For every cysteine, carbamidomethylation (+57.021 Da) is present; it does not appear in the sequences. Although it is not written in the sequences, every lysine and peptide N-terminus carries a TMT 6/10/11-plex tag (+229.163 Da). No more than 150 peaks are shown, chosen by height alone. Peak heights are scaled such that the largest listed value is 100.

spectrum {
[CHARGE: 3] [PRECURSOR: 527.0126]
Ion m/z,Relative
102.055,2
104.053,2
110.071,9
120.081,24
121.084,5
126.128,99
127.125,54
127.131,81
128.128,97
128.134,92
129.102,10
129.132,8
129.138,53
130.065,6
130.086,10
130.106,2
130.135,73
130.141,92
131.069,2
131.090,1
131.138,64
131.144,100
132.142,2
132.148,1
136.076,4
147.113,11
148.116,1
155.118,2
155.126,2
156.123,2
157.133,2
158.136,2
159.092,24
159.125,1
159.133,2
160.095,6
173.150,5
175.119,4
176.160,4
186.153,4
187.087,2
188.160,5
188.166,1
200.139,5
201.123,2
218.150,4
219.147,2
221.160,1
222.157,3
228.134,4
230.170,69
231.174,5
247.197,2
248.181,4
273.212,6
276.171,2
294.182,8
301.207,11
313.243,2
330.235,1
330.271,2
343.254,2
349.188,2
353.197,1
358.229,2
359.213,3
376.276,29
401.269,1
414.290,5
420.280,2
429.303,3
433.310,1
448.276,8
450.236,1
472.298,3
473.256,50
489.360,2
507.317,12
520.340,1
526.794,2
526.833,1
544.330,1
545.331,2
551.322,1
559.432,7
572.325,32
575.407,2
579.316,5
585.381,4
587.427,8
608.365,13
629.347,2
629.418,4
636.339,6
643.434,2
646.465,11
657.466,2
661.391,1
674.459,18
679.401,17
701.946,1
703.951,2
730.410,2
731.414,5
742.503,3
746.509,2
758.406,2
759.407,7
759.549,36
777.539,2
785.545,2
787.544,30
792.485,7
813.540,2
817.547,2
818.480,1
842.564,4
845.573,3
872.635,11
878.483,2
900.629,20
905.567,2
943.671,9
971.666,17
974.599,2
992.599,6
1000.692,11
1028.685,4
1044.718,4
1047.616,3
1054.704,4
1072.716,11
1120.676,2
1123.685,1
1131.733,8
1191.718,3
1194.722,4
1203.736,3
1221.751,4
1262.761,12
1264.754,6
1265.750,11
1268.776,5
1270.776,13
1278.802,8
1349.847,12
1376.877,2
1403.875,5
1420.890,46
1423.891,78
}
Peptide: KSLLATMK
Probability: 99%
Mods: only the fixed ones | Backbone bonds with an ion: 7 of 7 | Protein match: Desmoplakin (DSP, P15924) | Stretches of unproven order: none
Peaks accounted for:
mz,ion
104.053,M immonium
126.128,tag reporter
127.125,tag reporter
127.131,tag reporter
128.128,tag reporter
128.134,tag reporter
129.132,tag reporter
129.138,tag reporter
130.135,tag reporter
130.141,tag reporter
131.138,tag reporter
131.144,tag reporter
132.142,tag reporter iso1
132.148,tag reporter iso1
230.170,intact tag
231.174,intact tag iso1
376.276,y1
507.317,y2
559.432,a1
587.427,b1
608.365,y3
646.465,a2
661.391,y4-H2O
674.459,b2
679.401,y4
759.549,a3
787.544,b3
792.485,y5
872.635,a4
900.629,b4
905.567,y6
943.671,a5
971.666,b5
974.599,y7-H2O
992.599,y7
1044.718,a6
1054.704,b6-H2O
1072.716,b6

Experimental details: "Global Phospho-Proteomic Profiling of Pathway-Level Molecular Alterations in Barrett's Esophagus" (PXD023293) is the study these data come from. The biological material was derived from Homo sapiens. Sample conditions: material: esophageal biopsy; multiplexed: Barrett's esophagus, paired adjacent normal and non-Barrett's control biopsies. enzyme=trypsin. Data acquired on Q Exactive HF-X. These are deconvoluted peaks, so an ion of higher charge, the precursor included, can appear at its 1+ m/z.